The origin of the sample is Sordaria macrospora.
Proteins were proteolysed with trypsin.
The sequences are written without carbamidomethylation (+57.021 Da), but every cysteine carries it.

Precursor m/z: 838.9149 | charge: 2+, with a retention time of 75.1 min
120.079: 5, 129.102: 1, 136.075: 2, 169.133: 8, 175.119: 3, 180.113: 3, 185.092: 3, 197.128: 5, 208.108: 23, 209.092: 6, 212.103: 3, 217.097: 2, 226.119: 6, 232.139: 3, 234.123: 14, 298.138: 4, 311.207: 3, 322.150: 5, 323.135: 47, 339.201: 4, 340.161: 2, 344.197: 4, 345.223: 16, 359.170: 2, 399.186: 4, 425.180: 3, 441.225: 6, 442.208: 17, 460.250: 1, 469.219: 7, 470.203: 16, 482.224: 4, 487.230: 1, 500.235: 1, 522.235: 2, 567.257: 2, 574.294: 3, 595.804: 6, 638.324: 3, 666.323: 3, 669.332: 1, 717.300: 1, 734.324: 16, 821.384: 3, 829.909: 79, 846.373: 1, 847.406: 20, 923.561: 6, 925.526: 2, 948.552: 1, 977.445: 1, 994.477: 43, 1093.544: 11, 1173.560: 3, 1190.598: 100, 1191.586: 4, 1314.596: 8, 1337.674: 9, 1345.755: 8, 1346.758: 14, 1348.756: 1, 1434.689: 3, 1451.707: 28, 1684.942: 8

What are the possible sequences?
QPNFPVFLCNDLGR
Confidence: very strong

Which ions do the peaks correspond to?
120.079 imm F, 169.133 internal PV-CO, 175.119 y1+, 197.128 internal PV, 208.108 b2-H2O+, 209.092 b2-NH3+, 212.103 internal PN, 226.119 b2+, 232.139 y2+, 322.150 b3-H2O+, 323.135 b3-NH3+, 340.161 b3+, 344.197 internal FPV, 345.223 y3+, 359.170 internal PNF, 460.250 y4+, 469.219 b4-H2O+, 470.203 b4-NH3+, 487.230 b4+, 567.257 b5-NH3+, 574.294 y5+, 595.804 y10++, 666.323 b6-NH3+, 669.332 y11++, 717.300 y6-NH3+, 734.324 y6+, 829.909 p-H2O++, 847.406 y7+, 977.445 y8-NH3+, 994.477 y8+, 1093.544 y9+, 1190.598 y10+, 1314.596 b11-H2O+, 1337.674 y11+, 1434.689 y12-NH3+, 1451.707 y12+

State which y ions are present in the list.
y1, y2, y3, y4, y5, y6, y7, y8, y9, y10, y11 and y12.

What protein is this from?
Ankyrin repeat protein nuc-2 (SMACR_06722, A0A8S8ZSB0), residues 904 to 917.